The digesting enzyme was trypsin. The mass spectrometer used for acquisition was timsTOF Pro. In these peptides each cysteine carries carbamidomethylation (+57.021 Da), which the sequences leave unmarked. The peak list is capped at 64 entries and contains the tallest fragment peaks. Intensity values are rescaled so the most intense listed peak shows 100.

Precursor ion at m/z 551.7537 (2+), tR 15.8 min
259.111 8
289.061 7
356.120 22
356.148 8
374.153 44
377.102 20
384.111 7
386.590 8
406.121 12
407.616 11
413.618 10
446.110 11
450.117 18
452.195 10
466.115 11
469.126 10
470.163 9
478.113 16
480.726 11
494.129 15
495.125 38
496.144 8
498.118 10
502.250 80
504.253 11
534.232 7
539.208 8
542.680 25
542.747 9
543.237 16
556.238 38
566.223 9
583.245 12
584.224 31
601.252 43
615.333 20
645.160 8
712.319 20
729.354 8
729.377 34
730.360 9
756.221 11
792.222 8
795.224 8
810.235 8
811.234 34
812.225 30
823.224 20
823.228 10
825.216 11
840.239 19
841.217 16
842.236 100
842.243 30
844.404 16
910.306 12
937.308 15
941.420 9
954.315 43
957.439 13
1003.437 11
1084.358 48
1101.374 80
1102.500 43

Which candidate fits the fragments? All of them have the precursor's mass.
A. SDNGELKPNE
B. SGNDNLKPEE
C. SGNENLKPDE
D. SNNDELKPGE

Best fit: B
b and y ions matched to peaks: 1 for A, 7 for B, 1 for C and 0 for D.

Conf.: very high, 99%
Explained peaks: b4-H2O 356.120, y3-H2O 356.148, y3 374.153, b5-H2O 470.163, y4 502.250, precursor-H2O^2 542.747, precursor-NH3^2 543.237, b6-H2O 583.245, b6 601.252, y5 615.333, b7-NH3 712.319, b7 729.354, y6 729.377, y7 844.404, y8-NH3 941.420, precursor 1102.500